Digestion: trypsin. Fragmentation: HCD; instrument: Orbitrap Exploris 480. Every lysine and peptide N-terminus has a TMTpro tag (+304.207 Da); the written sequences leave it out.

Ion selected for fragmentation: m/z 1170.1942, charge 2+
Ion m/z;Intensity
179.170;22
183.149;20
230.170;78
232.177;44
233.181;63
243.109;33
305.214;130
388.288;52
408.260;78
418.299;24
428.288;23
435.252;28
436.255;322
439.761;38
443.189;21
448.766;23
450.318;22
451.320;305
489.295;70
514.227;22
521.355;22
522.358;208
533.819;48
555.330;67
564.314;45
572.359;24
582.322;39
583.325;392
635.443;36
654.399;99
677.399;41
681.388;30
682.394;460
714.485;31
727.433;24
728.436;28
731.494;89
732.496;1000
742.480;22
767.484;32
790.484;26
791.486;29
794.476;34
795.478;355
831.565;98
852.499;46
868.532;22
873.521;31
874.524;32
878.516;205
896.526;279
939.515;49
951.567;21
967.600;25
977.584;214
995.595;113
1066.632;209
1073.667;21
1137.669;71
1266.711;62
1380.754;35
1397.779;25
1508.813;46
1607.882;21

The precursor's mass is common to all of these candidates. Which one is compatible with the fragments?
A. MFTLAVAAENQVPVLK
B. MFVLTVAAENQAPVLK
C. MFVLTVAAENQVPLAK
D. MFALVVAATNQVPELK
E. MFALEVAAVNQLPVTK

C. The matched b and y ions number 3 for A, 14 for B, 18 for C, 4 for D and 3 for E.

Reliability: 0.99
Annotation:
451.320 y_1
522.358 y_2
635.443 y_3
732.496 y_4
831.565 y_5
1073.667 y_7
436.255 b_1
583.325 b_2
682.394 b_3
795.478 b_4
896.526 b_5
995.595 b_6
1066.632 b_7
1137.669 b_8
1266.711 b_9
1380.754 b_10
1508.813 b_11
1607.882 b_12
714.485 y_4-18
878.516 b_5-18
977.584 b_6-18
408.260 a_1
555.330 a_2
654.399 a_3
767.484 a_4
868.532 a_5
967.600 a_6
243.109 int(NQ)
443.189 int(AENQ)
305.214 intact tag